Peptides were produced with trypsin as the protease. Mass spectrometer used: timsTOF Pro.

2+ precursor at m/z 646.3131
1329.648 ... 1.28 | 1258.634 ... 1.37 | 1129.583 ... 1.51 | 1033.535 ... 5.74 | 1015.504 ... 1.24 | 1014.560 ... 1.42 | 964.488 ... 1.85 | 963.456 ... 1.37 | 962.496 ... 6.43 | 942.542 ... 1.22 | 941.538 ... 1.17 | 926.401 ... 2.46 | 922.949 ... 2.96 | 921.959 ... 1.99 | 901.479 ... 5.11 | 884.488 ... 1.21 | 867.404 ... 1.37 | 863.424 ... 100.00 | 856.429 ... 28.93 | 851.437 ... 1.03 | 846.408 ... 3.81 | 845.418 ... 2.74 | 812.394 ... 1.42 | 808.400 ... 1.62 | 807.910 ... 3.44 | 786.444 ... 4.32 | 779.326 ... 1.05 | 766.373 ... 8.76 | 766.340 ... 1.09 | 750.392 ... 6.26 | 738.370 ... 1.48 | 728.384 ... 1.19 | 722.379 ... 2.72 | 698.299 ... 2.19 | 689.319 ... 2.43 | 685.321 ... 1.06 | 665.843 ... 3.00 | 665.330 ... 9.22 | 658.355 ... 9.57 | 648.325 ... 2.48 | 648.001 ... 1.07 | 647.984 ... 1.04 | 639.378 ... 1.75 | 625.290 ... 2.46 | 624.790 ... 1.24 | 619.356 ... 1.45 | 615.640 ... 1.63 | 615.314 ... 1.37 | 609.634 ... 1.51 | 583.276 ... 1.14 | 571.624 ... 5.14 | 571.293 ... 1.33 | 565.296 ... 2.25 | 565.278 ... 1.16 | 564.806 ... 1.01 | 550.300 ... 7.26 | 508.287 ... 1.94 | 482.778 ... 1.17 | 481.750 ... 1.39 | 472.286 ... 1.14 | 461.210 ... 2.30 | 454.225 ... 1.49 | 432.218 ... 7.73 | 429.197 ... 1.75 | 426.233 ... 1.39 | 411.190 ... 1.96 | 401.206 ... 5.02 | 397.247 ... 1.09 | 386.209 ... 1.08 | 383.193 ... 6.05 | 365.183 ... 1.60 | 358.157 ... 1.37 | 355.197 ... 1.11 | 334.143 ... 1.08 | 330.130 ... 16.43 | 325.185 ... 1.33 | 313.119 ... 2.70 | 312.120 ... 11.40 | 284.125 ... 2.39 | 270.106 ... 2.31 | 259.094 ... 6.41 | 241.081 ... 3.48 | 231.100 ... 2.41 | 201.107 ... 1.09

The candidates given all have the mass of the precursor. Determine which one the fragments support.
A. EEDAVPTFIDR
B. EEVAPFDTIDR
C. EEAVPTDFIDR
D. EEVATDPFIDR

C, EEAVPTDFIDR. How many b and y ions match? 3 for A, 7 for B, 11 for C and 7 for D.

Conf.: 0.99
Ions assigned:
863.42  y7+
330.13  b3+
312.12  b3-H2O+
665.33  y5+
766.37  y6+
432.22  y7++
550.30  y4+
962.50  y8+
259.09  b2+
1033.54  y9+
401.21  a4+
846.41  y7-NH3+
241.08  b2-H2O+
845.42  y7-H2O+
689.32  internal-PTDFID
231.10  a2+
411.19  b4-H2O+
429.20  b4+
481.75  y8++
386.21  y3-NH3+